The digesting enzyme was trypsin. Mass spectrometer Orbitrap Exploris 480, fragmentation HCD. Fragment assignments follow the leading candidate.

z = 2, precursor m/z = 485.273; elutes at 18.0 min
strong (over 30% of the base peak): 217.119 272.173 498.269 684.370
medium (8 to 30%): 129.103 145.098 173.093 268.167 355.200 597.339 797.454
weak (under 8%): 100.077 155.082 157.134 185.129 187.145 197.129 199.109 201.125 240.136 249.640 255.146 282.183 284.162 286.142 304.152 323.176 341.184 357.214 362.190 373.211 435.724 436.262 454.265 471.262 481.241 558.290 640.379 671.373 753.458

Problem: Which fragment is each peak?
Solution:
* 272.173 = y2
* 498.269 = y4
* 249.640 = y4(2+)
* 597.339 = y5
* 684.370 = y6
* 797.454 = y7
* 173.093 = b2
* 373.211 = b4
* 255.146 = y2-NH3
* 481.241 = y4-NH3
* 155.082 = b2-H2O
* 268.167 = b3-H2O
* 355.200 = b4-H2O
* 454.265 = b5-H2O
* 145.098 = a2
* 197.129 = int(VP)
* 201.125 = int(IS)
* 284.162 = int(SVP)

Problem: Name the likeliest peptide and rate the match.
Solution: ATISVPEPR
Reliability: almost certain